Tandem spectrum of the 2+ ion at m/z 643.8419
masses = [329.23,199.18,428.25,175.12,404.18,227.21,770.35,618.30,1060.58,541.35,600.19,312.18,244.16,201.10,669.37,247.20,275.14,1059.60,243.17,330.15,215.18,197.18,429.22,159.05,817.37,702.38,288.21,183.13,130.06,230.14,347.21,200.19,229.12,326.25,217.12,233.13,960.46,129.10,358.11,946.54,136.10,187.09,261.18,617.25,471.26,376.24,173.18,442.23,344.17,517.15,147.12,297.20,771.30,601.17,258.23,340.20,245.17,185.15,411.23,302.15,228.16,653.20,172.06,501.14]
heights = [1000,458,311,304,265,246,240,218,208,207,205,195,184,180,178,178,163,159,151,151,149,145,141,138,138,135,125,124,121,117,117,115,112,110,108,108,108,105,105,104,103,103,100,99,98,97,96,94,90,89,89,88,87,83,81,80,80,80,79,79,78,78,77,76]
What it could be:
* [Gln->pyro-Glu]-QYELTQLVPGR - almost certain
Chemical formula: C58H91N15O18
Theoretical neutral mass: 1285.6667 Da
Error: +2.0 ppm
Intensity explained: 42%
Cleavages seen: 8 of 10
Observed mass: 1285.669 Da
Order taken from the database: Q1-Y2, P9-G10
Annotation: 175.12 (y1+), 329.23 (y3+), 428.25 (y4+), 541.35 (y5+), 669.37 (y6+), 770.35 (y7+), 442.23 (y8++), 275.14 (b2+), 404.18 (b3+), 517.15 (b4+), 618.30 (b5+), 312.18 (y3-NH3+), 411.23 (y4-NH3+), 600.19 (b5-H2O+), 247.20 (a2+), 376.24 (a3+), 136.10 (immonium Y), 601.17 (b5-H2O+ 13C), 771.30 (y7+ 13C)

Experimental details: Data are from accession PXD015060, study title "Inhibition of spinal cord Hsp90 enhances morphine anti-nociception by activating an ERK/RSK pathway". The sample is from Mus musculus. Sample conditions: material: spinal cord lysate; extract: SDS-PAGE gel slice, in-gel trypsin digest. MS/MS acquired on Orbitrap Fusion Lumos. Low-resolution MS/MS; allow 0.5 m/z on fragment masses.